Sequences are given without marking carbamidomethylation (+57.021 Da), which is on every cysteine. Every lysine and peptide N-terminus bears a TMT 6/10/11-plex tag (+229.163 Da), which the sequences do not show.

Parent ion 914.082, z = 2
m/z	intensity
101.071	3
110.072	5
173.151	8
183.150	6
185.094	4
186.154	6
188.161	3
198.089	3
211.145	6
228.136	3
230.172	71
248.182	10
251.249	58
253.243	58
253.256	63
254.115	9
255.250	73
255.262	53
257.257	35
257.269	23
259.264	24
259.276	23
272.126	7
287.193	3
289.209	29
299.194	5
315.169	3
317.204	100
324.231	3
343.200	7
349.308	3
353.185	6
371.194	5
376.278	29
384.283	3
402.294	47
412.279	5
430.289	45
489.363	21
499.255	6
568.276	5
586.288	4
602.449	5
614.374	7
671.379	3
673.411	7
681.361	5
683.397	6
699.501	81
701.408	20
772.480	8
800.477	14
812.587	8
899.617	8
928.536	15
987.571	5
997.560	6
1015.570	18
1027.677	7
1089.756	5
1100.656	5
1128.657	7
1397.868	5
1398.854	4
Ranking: {"ISQEIQSLPLIK": "55%", "IQSEIQSLPLIK": "20%", "another sequence or form": "25%"}
The peaks leave doubt about the order of one residue pair.
Neutral mass: 1826.149 Da
Annotation for the leading candidate: y1 376.278, y2 489.363, y3 602.449, y4 699.501, y5 812.587, y6 899.617, y7 1027.677, y10 1397.868, b2 430.289, b5 800.477, b6 928.536, b7 1015.570, b8 1128.657, b2-H2O 412.279, b7-H2O 997.560, a2 402.294, a5 772.480, a7 987.571, a8 1100.656, internal LPL 324.231, internal QEI-H2O 353.185, internal QEI 371.194, internal QEIQ 499.255, immonium Q 101.071, intact tag 230.172

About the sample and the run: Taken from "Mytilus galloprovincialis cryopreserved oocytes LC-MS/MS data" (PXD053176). The sample under study is from Mytilus galloprovincialis. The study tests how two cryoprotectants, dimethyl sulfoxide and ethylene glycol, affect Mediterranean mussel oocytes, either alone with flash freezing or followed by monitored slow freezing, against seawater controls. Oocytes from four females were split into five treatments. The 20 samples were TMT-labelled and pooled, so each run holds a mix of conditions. Sample conditions: material: oocytes; multiplexed conditions: seawater control, DMSO 1.5 M, ethylene glycol 1.5 M, each cryoprotectant with flash freezing or monitored slow freezing; fraction: 8. For digestion, trypsin was used. The mass spectrometer was LTQ Orbitrap Elite.